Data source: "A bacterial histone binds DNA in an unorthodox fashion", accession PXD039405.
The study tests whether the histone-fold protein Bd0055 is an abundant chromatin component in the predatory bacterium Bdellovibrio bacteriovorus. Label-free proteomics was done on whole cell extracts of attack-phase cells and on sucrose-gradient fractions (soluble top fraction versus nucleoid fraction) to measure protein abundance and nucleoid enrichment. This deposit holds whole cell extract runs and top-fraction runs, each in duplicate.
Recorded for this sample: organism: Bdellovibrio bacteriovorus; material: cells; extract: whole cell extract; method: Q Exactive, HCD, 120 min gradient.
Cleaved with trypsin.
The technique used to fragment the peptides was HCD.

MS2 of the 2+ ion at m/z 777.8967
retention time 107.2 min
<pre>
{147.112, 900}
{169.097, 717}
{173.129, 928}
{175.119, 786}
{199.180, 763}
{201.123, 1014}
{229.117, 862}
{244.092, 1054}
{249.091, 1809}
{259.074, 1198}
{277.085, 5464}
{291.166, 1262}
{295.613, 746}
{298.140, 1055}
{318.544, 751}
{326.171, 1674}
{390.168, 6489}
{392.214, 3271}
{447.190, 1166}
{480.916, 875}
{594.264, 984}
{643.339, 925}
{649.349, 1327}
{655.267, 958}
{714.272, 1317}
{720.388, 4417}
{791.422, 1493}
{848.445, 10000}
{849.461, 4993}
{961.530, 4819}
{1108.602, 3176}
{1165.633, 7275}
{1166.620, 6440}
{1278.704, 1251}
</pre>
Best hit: M[+15.9949]EIGFLGAAGTVTGSK
Posterior probability: 99%
Chemical formula: C67H111N17O23S
Bonds covered: 11 of 15
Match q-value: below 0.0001
Protein match: MBL fold metallo-hydrolase (B9G79_08930, A0A1Z3N8A2)
Residues: 1-16
Observed mass: 1553.779 Da
Fragment ions: 147.11 = y1; 173.13 = TV-CO internal; 201.12 = TV internal; 249.09 = a2; 259.07 = b2-H2O; 277.09 = b2; 291.17 = y3; 326.17 = b3-CH4SO; 390.17 = b3; 392.21 = y4; 447.19 = b4; 594.26 = b5; 649.35 = y7; 720.39 = y8; 791.42 = y9; 848.45 = y10; 961.53 = y11; 1108.60 = y12; 1278.70 = y14